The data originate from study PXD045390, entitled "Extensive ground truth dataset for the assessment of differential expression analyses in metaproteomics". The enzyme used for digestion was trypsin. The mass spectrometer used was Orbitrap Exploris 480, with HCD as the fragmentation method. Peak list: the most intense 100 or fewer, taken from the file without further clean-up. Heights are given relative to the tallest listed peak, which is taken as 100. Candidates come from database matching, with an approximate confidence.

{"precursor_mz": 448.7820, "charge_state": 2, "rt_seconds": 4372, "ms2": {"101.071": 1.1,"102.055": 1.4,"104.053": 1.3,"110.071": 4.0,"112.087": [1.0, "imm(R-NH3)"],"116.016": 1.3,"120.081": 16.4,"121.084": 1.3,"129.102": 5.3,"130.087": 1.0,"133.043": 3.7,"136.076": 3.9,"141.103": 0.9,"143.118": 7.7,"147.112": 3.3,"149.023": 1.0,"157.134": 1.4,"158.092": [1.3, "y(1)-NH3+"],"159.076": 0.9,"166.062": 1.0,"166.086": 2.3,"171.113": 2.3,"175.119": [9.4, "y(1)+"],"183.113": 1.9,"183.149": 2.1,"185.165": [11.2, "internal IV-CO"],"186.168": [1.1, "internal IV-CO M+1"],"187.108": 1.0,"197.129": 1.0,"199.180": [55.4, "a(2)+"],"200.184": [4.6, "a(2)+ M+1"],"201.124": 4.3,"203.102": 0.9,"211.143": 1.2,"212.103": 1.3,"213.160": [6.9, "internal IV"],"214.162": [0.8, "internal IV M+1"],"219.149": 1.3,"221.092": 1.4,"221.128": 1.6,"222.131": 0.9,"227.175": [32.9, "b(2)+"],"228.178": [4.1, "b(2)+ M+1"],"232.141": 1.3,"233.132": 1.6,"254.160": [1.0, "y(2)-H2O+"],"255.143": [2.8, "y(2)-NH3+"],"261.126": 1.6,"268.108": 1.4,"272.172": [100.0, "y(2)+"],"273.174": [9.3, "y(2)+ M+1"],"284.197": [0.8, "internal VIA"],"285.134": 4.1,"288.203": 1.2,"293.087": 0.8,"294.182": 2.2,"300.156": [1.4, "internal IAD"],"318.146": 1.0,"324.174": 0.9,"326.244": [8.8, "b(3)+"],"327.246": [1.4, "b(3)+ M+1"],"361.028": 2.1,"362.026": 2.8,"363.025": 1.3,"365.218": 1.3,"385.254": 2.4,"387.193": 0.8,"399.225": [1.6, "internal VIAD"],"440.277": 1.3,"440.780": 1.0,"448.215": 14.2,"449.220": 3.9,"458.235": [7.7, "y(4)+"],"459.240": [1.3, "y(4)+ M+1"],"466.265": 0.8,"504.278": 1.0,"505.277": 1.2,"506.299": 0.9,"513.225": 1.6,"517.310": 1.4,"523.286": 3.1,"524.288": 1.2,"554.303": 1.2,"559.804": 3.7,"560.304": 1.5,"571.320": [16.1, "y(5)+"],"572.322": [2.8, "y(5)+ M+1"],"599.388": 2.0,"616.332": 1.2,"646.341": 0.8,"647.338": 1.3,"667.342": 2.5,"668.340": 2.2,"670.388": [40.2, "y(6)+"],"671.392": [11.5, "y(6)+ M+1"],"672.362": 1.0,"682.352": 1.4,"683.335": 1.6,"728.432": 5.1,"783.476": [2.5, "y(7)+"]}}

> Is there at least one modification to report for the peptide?
No, nothing to report.

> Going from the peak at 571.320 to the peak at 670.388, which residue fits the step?
A residue mass of 99.068, that of valine (V), matches the observed gap of 99.068.

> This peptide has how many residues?
Length: 8 residues.

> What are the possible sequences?
1) LIVIADPR: 98%